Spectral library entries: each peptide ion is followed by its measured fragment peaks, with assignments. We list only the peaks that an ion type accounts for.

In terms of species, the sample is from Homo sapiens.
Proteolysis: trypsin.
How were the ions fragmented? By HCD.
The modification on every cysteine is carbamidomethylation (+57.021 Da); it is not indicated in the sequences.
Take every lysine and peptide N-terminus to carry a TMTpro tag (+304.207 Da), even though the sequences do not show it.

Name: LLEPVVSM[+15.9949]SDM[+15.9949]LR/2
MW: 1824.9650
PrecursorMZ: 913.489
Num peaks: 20
158.092 4 y1-NH3
175.118 17 y1
288.203 5 y2
305.213 15 cleaved tag
371.239 14 y3-CH4SO
390.302 9 a1
418.297 20 b1
435.237 5 y3
531.381 12 b2
632.428 4 a3
660.423 31 b3
828.548 4 a5
856.543 7 b5
881.488 100 p-CH4SO^2+
955.611 6 b6
1102.552 14 y10-CH4SO
1166.548 3 y10
1231.593 3 y11-CH4SO
1344.681 5 y12-CH4SO
1408.671 3 y12
Match confidence: 99%

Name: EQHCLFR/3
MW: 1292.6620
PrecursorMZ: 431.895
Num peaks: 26
120.080 32 imm F
158.092 14 y1-NH3
175.118 47 y1
246.126 32 int CL-CO
274.121 10 int CL
298.096 9 int HC
305.160 19 y2-NH3
305.213 34 cleaved tag
322.187 20 y2
350.191 7 b3^2+
366.683 16 y5^2+
406.261 21 a1
422.198 7 y6-NH3^2+
426.217 4 p-NH3^3+
426.553 5 p-NH3^3+ iso1
430.204 5 b4^2+
434.255 62 b1
435.271 34 y3
534.319 14 a2
562.314 58 b2
578.274 7 y4-NH3
595.300 100 y4
699.372 7 b3
732.357 27 y5
843.389 9 y6-NH3
860.416 15 y6
Match confidence: 99%

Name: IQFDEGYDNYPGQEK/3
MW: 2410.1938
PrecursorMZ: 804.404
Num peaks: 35
120.081 31 imm F
136.075 100 imm Y
155.081 7 int PG
193.097 12 int GY-CO
221.092 7 int GY
230.077 6 int DN
245.077 6 int DE
263.102 5 int FD
283.139 12 int PGQ
302.098 5 int DEG
305.213 23 cleaved tag
345.710 5 y3-H2O^2+
390.303 13 a1
393.140 5 int YDN
418.297 29 b1
423.237 6 y5-NH3^2+
431.751 37 y5^2+
451.318 54 y1
546.356 33 b2
562.352 5 y2-H2O
580.361 35 y2
691.393 6 y3-NH3
693.423 17 b3
708.419 9 y3
748.414 6 y4-NH3
765.440 30 y4
808.450 37 b4
862.493 93 y5
937.492 27 b5
994.514 41 b6
1129.582 5 a7
1157.580 8 b7
1272.602 13 b8
1386.645 20 b9
1549.708 10 b10
Match confidence: 99%